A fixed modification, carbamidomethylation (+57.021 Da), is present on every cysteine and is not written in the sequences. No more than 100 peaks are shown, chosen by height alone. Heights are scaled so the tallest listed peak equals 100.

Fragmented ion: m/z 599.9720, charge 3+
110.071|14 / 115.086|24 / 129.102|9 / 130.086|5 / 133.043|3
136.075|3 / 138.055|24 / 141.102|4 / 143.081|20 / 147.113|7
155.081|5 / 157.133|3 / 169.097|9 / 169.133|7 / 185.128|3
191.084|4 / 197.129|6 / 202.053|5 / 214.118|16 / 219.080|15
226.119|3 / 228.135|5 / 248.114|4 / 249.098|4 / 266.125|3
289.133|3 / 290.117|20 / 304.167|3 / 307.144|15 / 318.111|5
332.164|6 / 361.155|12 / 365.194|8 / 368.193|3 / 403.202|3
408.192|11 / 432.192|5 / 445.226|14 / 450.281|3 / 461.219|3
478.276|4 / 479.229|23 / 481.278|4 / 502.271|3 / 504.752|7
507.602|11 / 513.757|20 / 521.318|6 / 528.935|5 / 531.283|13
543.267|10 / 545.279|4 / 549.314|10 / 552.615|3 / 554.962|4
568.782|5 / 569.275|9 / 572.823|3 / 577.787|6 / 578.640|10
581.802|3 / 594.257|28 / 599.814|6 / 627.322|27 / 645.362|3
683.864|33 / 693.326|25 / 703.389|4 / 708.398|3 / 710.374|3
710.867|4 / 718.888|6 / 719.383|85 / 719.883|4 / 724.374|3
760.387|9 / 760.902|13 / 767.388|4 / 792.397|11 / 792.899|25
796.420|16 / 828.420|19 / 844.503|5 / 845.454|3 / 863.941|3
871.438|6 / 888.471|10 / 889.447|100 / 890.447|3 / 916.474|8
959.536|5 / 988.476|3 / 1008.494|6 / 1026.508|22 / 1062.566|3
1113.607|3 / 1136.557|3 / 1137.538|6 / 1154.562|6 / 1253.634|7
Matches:
1) AAAM[Oxidation]ALVQHPVVN[Deamidated]ATCK: 0.99
Modifications: oxidation on M4 and deamidation on N13
Chemical formula: C76H128N22O24S2
Theoretical neutral mass: 1796.8913 Da
Explained intensity: 79%
Neutral mass: 1796.894 Da
Order not fixed by the main ion series: none
Explained peaks: immonium H at 110.071 | a2 at 115.086 | y1-H2O at 129.102 | y1-NH3 at 130.086 | immonium C(cam) at 133.043 | b2 at 143.081 | y1 at 147.113 | AL-CO internal at 157.133 | PV-CO internal at 169.133 | AL internal at 185.128 | AM[Oxidation]-CO internal at 191.084 | PV internal at 197.129 | b3 at 214.118 | AM[Oxidation] internal at 219.080 | VQ internal at 228.135 | QH internal at 266.125 | y2-H2O at 289.133 | y2-NH3 at 290.117 | y2 at 307.144 | M[Oxidation]AL internal at 332.164 | b4 at 361.155 | VQH internal at 365.194 | b5-CH4SO at 368.193 | AM[Oxidation]AL internal at 403.202 | y3 at 408.192 | b5 at 432.192 | y8++ at 445.226 | y4-H2O at 461.219 | LVQH internal at 478.276 | y4 at 479.229 | b6-CH4SO at 481.278 | y9-H2O++ at 504.752 | y9++ at 513.757 | y14+++ at 528.935 | b6 at 545.279 | y15+++ at 552.615 | y10-H2O++ at 568.782 | y10-NH3++ at 569.275 | y10++ at 577.787 | parent-CH4SO+++ at 578.640 | y5 at 594.257 | y11++ at 627.322 | y12++ at 683.864 | y6 at 693.326 | y13-H2O++ at 710.374 | y13-NH3++ at 710.867 | y13++ at 719.383 | y13++ 13C at 719.883 | y14-CH4SO++ at 760.902 | y7 at 792.397 | y14++ at 792.899 | y15-CH4SO++ at 796.420 | y15++ at 828.420 | y16++ at 863.941 | y8-H2O at 871.438 | y8 at 889.447 | y8 13C at 890.447 | y9-H2O at 1008.494 | y9 at 1026.508 | y10-H2O at 1136.557 | y10-NH3 at 1137.538 | y10 at 1154.562 | y11 at 1253.634

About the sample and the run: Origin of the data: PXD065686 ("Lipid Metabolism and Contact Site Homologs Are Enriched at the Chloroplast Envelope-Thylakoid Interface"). Origin (species): Lathyrus oleraceus. Sample details: material: chloroplast membrane fraction; extract: sucrose gradient membrane fraction, in-gel tryptic digest. Peptides were generated by digestion with trypsin. Instrument = Orbitrap Eclipse.